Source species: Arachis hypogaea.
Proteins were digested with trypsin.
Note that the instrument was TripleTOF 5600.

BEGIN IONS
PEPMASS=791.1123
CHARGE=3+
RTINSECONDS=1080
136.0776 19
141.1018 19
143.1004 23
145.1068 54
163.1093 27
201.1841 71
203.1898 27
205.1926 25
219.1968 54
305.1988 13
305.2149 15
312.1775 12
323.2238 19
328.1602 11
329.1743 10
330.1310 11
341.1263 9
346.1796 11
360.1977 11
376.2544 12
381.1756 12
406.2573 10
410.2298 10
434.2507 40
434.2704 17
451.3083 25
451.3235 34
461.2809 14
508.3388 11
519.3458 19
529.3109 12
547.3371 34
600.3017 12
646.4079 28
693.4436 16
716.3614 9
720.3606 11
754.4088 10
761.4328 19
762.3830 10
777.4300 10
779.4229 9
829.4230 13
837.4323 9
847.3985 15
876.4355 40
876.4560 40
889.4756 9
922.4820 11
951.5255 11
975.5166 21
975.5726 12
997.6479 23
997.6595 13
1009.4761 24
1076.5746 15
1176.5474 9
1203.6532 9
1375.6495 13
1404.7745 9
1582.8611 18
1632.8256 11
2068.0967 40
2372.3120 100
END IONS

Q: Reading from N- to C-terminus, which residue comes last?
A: Lysine (K)

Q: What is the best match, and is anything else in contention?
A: [iTRAQ8plex]-ELVDDVVEGNGGK[iTRAQ8plex]K[iTRAQ8plex]
Match probability: 0.99

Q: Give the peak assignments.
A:
451.3235 → y1
997.6595 → y4
434.2507 → b1
547.3371 → b2
646.4079 → b3
761.4328 → b4
876.4560 → b5
975.5166 → b6
1203.6532 → b8
406.2573 → a1
519.3458 → a2
330.1310 → int(VDD)

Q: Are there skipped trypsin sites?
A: Missed cleavage count: 1; located after K13.